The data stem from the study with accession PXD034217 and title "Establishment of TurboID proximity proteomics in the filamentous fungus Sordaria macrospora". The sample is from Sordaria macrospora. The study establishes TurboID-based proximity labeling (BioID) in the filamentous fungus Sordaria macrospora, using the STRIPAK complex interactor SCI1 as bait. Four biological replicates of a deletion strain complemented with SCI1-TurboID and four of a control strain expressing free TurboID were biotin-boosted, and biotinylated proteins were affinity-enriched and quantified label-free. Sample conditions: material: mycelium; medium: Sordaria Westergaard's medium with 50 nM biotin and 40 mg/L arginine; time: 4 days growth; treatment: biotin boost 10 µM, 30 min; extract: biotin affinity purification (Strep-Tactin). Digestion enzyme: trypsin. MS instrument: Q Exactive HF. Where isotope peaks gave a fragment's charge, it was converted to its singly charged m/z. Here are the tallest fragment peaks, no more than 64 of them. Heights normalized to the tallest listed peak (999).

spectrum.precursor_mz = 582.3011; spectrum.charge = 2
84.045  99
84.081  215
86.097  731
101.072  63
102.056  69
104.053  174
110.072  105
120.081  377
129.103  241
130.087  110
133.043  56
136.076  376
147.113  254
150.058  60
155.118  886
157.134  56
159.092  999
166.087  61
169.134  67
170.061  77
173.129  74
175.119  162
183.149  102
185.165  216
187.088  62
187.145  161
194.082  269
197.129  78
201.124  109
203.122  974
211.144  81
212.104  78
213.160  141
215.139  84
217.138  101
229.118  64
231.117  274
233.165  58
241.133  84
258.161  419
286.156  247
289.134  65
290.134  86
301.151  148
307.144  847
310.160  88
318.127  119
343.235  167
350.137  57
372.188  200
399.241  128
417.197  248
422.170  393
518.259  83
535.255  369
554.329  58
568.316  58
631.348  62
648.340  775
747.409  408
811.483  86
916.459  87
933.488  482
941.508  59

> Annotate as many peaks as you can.
- y1, 147.11
- y2, 307.14
- y3, 422.17
- y4, 535.26
- y5, 648.34
- y6, 747.41
- y7, 933.49
- b2, 231.12
- b3, 417.20
- y1-H2O, 129.10
- y1-NH3, 130.09
- y2-H2O, 289.13
- y7-NH3, 916.46
- a2, 203.12
- internal VL-CO, 185.17
- internal LD-CO, 201.12
- internal VL, 213.16
- internal LD, 229.12
- internal WV-CO, 258.16
- internal WV, 286.16
- internal MW-CO, 290.13
- internal MW, 318.13
- internal WVL, 399.24
- Imm-K-NH3, 84.08
- Imm-L/I, 86.10
- Imm-M, 104.05
- Imm-C(cam), 133.04
- Imm-W, 159.09

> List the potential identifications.
- VMWVLLDC[Carbamidomethyl]K - 0.99

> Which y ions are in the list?
y1, y2, y3, y4, y5, y6 and y7.

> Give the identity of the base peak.
The peak at m/z 159.092 is assigned to Imm-W, which represents the immonium ion of tryptophan.